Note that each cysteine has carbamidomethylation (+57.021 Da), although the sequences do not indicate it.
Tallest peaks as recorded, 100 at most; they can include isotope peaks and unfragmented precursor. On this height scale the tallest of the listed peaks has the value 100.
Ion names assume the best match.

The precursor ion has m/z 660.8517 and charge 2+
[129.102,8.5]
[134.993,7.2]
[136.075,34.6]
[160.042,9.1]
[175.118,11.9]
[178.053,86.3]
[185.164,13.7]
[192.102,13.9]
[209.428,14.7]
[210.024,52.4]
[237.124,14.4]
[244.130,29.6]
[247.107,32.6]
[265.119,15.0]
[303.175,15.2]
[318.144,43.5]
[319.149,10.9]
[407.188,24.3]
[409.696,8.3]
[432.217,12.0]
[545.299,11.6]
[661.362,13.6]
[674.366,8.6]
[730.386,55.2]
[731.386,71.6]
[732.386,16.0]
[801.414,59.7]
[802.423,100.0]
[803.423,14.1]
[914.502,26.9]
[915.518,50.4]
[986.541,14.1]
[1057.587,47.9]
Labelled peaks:
- y(1) +R, 175.12
- y(2) +Q, 303.18
- y(3) +E, 432.22
- y(4) +I, 545.30
- y(6) +GQ, 730.39
- y(7) +A, 801.41
- y(8) +L, 914.50
- b(2) +YT, 265.12
- b(4) +AA, 407.19
- b(2)-H2O, 247.11
- b(3)-H2O, 318.14
- a(2), 237.12
- internal-TAA, 244.13
- Imm-Y, 136.08
- b(3)-H2O iso1, 319.15
Top candidate: YTAALAGQIEQR [99%]
Bond coverage: 8 of 11
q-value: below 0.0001
Source protein: Leucine--tRNA ligase (leuS, A0A9R0P7W3)
Location: 14-25
Organism: Amycolatopsis mediterranei
Neutral mass: 1319.689 Da
Residues whose order the peaks leave open: Y1-T2, G7-Q8

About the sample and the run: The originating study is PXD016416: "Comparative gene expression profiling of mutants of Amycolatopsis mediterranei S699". The sample was taken from Amycolatopsis mediterranei S699. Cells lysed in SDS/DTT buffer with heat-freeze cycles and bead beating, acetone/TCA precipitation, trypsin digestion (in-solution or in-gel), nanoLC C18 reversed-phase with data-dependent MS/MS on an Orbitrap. Recorded for this sample: material: cells. Proteins were cut into peptides with trypsin. The peptides were measured on Q Exactive.